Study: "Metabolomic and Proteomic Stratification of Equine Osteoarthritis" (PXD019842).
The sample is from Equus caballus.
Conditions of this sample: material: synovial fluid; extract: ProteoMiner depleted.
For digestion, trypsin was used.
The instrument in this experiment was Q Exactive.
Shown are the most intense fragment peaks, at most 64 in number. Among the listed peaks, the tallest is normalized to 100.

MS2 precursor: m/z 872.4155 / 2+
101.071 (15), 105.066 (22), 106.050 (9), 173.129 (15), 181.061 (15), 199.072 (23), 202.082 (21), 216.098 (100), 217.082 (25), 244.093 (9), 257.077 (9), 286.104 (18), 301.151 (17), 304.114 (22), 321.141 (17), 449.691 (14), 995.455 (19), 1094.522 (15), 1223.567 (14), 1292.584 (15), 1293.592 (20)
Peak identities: y1 106.050, y3 321.141, b2 202.082, b3 301.151, b9 995.455, b10 1094.522, b11 1223.567, y2-H2O 216.098, y2-NH3 217.082, y3-NH3 304.114, b12-H2O 1292.584, int(NE) 244.093, imm Q 101.071, b12-H2O iso1 1293.592
Peptide matches:
- NSVNELSHNVESISQS | 90%
Mods: none
Molecular formula: C70H114N22O30
Calculated monoisotopic mass: 1742.8071 Da
Error: +5.3 ppm
Intensity explained: 73%
Cleavages seen: 7 of 15
From protein: Fibrinogen beta chain (FGB, F6PH38)
Position in protein: 129-144
Taxon: Equus caballus
Precursor neutral mass: 1742.816 Da
Order not fixed by the main ion series: N1-S2, N4-N9, S12-I13, S14-Q15